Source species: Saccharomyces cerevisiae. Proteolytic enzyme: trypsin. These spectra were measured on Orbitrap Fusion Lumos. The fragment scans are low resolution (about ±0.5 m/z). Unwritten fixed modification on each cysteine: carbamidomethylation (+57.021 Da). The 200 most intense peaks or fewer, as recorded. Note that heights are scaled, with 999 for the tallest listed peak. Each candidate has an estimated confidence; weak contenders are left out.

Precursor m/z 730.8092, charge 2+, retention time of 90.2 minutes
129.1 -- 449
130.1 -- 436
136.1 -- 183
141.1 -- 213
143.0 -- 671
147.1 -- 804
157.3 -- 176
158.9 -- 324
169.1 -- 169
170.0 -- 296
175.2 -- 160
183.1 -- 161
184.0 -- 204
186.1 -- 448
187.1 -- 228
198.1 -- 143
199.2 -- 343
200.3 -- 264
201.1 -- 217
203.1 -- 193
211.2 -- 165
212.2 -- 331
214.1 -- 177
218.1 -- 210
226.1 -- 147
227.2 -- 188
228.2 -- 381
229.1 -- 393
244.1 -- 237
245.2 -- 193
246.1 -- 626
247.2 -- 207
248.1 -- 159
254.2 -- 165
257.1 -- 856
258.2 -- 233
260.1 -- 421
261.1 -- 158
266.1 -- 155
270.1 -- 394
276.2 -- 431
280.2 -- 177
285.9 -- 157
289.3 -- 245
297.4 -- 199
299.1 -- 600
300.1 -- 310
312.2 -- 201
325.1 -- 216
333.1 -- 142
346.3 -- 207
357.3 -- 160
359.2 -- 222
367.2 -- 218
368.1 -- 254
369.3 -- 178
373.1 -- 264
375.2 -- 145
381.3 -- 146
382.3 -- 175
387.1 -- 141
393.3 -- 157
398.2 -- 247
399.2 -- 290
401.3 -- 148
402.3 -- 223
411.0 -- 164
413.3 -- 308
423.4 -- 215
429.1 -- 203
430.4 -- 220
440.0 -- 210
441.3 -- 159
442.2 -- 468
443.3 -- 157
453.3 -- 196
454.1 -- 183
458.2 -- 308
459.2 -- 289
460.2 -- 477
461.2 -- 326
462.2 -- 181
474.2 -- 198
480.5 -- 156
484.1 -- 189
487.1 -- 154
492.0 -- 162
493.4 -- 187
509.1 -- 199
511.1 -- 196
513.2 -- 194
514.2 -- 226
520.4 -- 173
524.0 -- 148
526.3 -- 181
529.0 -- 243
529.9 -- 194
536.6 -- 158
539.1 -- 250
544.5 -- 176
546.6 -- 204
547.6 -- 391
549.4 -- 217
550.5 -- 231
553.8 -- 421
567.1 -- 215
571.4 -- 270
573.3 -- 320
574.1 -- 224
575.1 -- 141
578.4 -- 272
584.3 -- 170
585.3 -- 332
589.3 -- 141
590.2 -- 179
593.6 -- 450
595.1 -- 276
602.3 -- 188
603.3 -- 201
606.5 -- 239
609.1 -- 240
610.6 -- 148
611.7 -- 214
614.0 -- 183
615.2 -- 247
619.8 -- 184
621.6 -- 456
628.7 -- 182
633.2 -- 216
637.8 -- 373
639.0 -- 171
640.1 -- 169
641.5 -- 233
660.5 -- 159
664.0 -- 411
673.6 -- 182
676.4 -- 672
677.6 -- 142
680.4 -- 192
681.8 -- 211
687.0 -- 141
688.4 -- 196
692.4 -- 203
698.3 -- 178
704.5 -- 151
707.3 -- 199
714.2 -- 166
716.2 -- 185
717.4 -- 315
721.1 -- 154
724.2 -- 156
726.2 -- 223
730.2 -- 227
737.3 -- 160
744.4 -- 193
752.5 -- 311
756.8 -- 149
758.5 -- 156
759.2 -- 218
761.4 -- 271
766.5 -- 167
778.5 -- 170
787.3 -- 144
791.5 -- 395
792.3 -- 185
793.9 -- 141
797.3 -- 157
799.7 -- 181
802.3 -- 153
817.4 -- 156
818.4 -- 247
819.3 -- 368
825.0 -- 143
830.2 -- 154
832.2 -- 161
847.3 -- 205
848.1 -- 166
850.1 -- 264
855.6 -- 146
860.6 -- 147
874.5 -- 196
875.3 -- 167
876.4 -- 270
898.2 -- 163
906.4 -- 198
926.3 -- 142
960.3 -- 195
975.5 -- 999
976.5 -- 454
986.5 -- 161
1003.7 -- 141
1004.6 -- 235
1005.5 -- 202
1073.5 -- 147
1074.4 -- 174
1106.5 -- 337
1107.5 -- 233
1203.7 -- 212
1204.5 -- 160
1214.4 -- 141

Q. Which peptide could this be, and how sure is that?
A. AANMS(ph)DDESSLIK (confidence 99%)

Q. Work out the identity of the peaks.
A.
m/z 129.1: y1-18
m/z 143.0: b2
m/z 147.1: y1
m/z 229.1: a3
m/z 257.1: b3
m/z 260.1: y2
m/z 373.1: y3
m/z 460.2: y4
m/z 547.6: y5
m/z 676.4: y6
m/z 791.5: y7
m/z 792.3: y7 13C
m/z 906.4: y8
m/z 975.5: y9-98
m/z 976.5: y9-98 13C
m/z 1073.5: y9
m/z 1106.5: y10-98
m/z 1107.5: y10-98 13C

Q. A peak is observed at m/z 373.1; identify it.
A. The ion at m/z 373.1 is y3, corresponding to the last 3 residues (LIK), charge 1+.

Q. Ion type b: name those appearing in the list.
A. b2 and b3.

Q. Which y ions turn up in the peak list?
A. y1, y2, y3, y4, y5, y6, y7, y8 and y9.